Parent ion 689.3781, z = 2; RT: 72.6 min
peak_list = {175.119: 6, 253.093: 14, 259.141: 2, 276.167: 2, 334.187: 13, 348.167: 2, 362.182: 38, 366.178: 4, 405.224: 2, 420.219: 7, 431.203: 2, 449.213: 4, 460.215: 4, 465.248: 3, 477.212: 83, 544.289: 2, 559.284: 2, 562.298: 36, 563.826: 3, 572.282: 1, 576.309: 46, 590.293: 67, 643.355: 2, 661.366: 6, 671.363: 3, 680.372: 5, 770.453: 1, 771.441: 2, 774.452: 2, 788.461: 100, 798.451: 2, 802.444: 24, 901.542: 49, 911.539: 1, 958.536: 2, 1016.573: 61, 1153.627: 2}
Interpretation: (pyro)-QIHDIVLVGGSTR [0.50] / (pyro)-QIHDLVLVGGSTR [0.50]
The sequence fits with Ile and with Leu.
Neutral mass: 1376.742 Da
Marked peaks, assuming the first:
y8 788.461
b4 477.212
b5 590.293
y10 1016.573
y9 901.542
y6 576.309
b3 362.182
a5 562.298
b7 802.444
internal HD 253.093
a3 334.187
y4 420.219
y1 175.119
p-H2O(2+) 680.372
y5-NH3 460.215
internal IHD 366.178
a4 449.213
internal HDIV 465.248
y6-NH3 559.284
y8-NH3 771.441
y2-NH3 259.141
a7 774.452
y11 1153.627
y2 276.167
b9 958.536
b5-H2O 572.282
y8-H2O 770.453

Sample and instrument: Taxon: Homo sapiens. The sample: strain: NB4; material: cells; medium: RPMI-1640; method: label-free nanoLC-MS/MS, Q Exactive, Top10 HCD. Fragmentation by HCD.